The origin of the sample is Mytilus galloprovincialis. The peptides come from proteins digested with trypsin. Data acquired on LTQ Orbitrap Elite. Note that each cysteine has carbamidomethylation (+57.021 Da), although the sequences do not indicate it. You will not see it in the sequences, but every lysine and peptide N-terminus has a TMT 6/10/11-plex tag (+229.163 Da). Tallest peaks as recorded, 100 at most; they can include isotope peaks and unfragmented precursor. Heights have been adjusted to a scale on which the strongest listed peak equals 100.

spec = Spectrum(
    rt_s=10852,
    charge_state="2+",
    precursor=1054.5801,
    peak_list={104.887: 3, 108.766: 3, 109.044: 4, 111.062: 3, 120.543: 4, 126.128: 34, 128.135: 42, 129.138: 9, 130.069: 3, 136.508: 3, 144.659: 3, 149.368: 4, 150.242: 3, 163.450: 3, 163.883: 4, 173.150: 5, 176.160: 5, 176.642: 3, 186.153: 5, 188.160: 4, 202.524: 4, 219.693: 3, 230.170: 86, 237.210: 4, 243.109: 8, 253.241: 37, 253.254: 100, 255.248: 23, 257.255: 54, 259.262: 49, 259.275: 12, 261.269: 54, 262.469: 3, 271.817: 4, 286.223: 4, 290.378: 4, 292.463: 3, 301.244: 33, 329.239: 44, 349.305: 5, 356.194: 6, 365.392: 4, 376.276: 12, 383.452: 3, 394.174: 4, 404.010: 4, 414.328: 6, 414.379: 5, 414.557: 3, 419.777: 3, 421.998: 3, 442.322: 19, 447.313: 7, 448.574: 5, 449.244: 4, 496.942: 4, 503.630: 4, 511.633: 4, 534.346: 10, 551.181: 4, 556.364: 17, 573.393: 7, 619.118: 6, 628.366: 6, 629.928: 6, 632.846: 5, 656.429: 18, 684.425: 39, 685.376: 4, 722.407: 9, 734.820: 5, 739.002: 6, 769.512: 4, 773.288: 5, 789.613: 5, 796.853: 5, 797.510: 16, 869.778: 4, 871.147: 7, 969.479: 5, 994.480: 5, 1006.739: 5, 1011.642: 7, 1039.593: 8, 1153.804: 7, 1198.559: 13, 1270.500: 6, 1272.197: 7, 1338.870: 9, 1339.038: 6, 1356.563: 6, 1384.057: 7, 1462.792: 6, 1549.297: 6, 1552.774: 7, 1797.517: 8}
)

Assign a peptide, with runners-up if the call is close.
VINQLLTEMDGMSAK
Probability correct: 99%
Other contenders: none

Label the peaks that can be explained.
reporter	126.128
reporter	128.135
reporter	129.138
cleaved tag	230.170
a1	301.244
b1	329.239
int(INQ)	356.194
y1	376.276
a2	414.328
b2	442.322
y2	447.313
y3	534.346
b3	556.364
a4	656.429
b4	684.425
y5	722.407
a5	769.512
b5	797.510
b7	1011.642
y9	1198.559